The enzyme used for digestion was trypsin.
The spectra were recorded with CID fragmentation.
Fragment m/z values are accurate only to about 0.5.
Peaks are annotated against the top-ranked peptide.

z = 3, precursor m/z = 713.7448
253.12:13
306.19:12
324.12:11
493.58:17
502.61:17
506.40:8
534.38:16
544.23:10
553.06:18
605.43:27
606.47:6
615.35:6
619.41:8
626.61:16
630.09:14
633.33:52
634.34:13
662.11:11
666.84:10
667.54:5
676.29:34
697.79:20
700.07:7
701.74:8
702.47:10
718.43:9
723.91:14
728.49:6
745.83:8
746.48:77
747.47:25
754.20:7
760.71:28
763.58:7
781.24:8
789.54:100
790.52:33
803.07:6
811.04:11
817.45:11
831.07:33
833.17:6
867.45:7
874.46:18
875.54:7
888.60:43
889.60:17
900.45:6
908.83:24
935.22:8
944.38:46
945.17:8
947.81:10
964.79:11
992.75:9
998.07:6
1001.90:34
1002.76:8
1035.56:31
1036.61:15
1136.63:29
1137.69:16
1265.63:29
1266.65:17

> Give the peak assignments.
y7 = 789.54, y8 = 888.60, y9 = 1035.56, y10 = 1136.63, y11 = 1265.63, y12^2+ = 697.79, y13^2+ = 754.20, y16^2+ = 908.83, y17^2+ = 944.38, y17^3+ = 630.09, y18^2+ = 1001.90, b2 = 253.12, b3 = 324.12, b5 = 534.38, b7 = 746.48, b8 = 874.46, b9^2+ = 502.61, b10^2+ = 553.06, b11^2+ = 626.61, b12^2+ = 676.29, b14^2+ = 781.24, b17^2+ = 947.81, y17-H2O^2+ = 935.22, y18-H2O^2+ = 992.75, b3-H2O = 306.19, b6-H2O = 615.35, b7-H2O = 728.49, b12-H2O^2+ = 666.84, a5 = 506.40, a7 = 718.43, b6 or y11^2+ = 633.33, b7 13C = 747.47, y7 13C = 790.52, b8 13C = 875.54, y8 13C = 889.60, y9 13C = 1036.61, y10 13C = 1137.69, y11 13C = 1266.65

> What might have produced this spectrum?
HDAPIVLKETFVPIVYAVK (99%)

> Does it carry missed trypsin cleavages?
Uncut after K8; total 1.